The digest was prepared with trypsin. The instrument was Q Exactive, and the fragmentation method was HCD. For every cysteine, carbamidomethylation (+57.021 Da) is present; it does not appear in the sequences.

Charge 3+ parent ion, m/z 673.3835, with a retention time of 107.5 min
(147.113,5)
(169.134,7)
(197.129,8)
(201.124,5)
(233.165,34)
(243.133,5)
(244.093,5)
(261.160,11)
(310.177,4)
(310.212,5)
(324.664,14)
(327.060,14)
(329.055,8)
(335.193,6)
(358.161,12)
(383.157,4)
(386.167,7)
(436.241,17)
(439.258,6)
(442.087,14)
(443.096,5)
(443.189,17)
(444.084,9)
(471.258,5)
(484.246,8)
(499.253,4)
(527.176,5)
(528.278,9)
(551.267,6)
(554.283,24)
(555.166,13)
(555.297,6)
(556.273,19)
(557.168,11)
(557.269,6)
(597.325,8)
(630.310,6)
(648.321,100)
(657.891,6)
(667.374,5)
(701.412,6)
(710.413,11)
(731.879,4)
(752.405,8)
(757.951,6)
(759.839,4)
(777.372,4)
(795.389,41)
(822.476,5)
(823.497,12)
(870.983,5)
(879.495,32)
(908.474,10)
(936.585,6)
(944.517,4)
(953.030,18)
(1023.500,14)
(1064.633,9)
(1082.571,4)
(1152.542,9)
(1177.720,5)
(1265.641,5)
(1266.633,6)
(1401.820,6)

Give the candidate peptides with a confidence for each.
IFNELSHLQIIILSSYK [99%]

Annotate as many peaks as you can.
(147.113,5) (y1)
(169.134,7) (?)
(197.129,8) (?)
(201.124,5) (?)
(233.165,34) (a2)
(243.133,5) (?)
(244.093,5) (?)
(261.160,11) (b2)
(310.177,4) (y2)
(310.212,5) (?)
(324.664,14) (?)
(327.060,14) (?)
(329.055,8) (?)
(335.193,6) (?)
(358.161,12) (?)
(383.157,4) (?)
(386.167,7) (?)
(436.241,17) (?)
(439.258,6) (?)
(442.087,14) (?)
(443.096,5) (?)
(443.189,17) (?)
(444.084,9) (?)
(471.258,5) (?)
(484.246,8) (y4)
(499.253,4) (?)
(527.176,5) (?)
(528.278,9) (?)
(551.267,6) (?)
(554.283,24) (?)
(555.166,13) (?)
(555.297,6) (?)
(556.273,19) (?)
(557.168,11) (?)
(557.269,6) (?)
(597.325,8) (y5)
(630.310,6) (?)
(648.321,100) (?)
(657.891,6) (y11^2)
(667.374,5) (prec-18^3)
(701.412,6) (y12^2)
(710.413,11) (y6)
(731.879,4) (?)
(752.405,8) (?)
(757.951,6) (y13^2)
(759.839,4) (?)
(777.372,4) (?)
(795.389,41) (?)
(822.476,5) (y14^2)
(823.497,12) (y7)
(870.983,5) (y15-17^2)
(879.495,32) (y15^2)
(908.474,10) (?)
(936.585,6) (y8)
(944.517,4) (y16-17^2)
(953.030,18) (y16^2)
(1023.500,14) (?)
(1064.633,9) (y9)
(1082.571,4) (b9)
(1152.542,9) (?)
(1177.720,5) (y10)
(1265.641,5) (?)
(1266.633,6) (?)
(1401.820,6) (y12)

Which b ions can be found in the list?
b2 and b9.

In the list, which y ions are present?
y1, y2, y4, y5, y6, y7, y8, y9, y10, y11, y12, y13, y14, y15 and y16.

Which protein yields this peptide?
Deadenylation-dependent mRNA-decapping factor PAT1 (PAT1, P25644), residues 555 to 571.